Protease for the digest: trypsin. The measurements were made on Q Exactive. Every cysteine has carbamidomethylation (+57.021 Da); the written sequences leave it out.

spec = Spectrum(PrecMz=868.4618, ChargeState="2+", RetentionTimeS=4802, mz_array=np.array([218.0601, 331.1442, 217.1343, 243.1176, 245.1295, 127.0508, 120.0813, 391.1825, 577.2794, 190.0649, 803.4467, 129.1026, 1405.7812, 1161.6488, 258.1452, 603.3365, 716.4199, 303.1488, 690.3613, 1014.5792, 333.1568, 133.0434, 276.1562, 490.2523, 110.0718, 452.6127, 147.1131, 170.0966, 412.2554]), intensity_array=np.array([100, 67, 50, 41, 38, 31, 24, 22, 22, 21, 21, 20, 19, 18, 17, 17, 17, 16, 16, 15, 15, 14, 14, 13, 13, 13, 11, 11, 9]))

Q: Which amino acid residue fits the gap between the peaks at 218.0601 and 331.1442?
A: Subtraction gives 113.0841, which matches the residue mass of leucine or isoleucine (L/I) (113.0841).

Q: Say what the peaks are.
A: 147.1131 (y1 +K) | 276.1562 (y2 +E) | 391.1825 (y3 +D) | 490.2523 (y4 +V) | 603.3365 (y5 +L) | 716.4199 (y6 +L) | 1014.5792 (y9 +GQI) | 1161.6488 (y10 +F) | 1405.7812 (y12 +PF) | 218.0601 (b2 +CG) | 331.1442 (b3 +L) | 129.1026 (y1-H2O) | 258.1452 (y2-H2O) | 133.0434 (a1) | 190.0649 (a2) | 303.1488 (a3) | 217.1343 (internal-PF-CO) | 245.1295 (internal-PF) | 333.1568 (internal-FGQ) | 412.2554 (internal-GQIL) | 577.2794 (internal-PFFGQ) | 690.3613 (internal-PFFGQI) | 120.0813 (imm(F))

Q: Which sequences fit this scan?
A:
- CGLPFFGQILLVDEK | very high